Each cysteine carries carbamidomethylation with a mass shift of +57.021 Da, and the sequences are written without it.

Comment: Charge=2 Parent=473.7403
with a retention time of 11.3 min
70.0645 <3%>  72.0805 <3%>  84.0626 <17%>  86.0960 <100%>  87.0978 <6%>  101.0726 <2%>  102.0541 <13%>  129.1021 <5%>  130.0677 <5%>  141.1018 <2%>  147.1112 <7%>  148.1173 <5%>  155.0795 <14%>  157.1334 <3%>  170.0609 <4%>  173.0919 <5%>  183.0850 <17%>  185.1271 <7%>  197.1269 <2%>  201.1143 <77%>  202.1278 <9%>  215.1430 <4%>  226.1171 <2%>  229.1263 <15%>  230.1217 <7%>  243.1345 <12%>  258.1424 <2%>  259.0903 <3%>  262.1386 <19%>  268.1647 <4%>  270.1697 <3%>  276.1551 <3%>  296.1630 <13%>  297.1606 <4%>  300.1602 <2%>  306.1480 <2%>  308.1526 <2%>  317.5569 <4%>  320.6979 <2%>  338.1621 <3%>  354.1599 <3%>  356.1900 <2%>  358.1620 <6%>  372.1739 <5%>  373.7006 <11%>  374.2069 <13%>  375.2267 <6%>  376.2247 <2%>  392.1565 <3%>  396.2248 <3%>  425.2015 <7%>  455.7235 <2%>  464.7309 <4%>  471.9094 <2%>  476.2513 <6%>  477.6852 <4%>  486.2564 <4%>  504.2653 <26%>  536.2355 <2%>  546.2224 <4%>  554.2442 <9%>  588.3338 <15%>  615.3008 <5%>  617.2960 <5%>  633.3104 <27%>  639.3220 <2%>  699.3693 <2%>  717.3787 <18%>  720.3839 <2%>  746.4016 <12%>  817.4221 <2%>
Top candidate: EALEELDK [0.99]
Error: +0.6 ppm
Intensity explained: 51%
Cleavages seen: 7 of 7
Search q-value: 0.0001
Order taken from the database: none
Identified fragments: 86.0960 [Imm-L/I] | 87.0978 [Imm-L/I isotope] | 102.0541 [a1] | 129.1021 [y1-18] | 147.1112 [y1] | 157.1334 [int(AL-28)] | 173.0919 [a2] | 185.1271 [int(AL)] | 243.1345 [int(LE)] | 259.0903 [int(EE)] | 262.1386 [y2] | 296.1630 [b3-18] | 308.1526 [y5-18(2+)] | 358.1620 [int(ELD)] | 372.1739 [int(LEE)] | 373.7006 [y6(2+)] | 375.2267 [y3] | 425.2015 [b4-18] | 464.7309 [precursor-18(2+)] | 486.2564 [y4-18] | 504.2653 [y4] | 554.2442 [b5-18] | 615.3008 [y5-18] | 633.3104 [y5] | 746.4016 [y6] | 817.4221 [y7]

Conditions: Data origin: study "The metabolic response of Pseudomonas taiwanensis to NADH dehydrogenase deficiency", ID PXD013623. Biological source: Pseudomonas taiwanensis. Digestion enzyme: trypsin. The measurements were made on 6550 iFunnel Q-TOF LC/MS.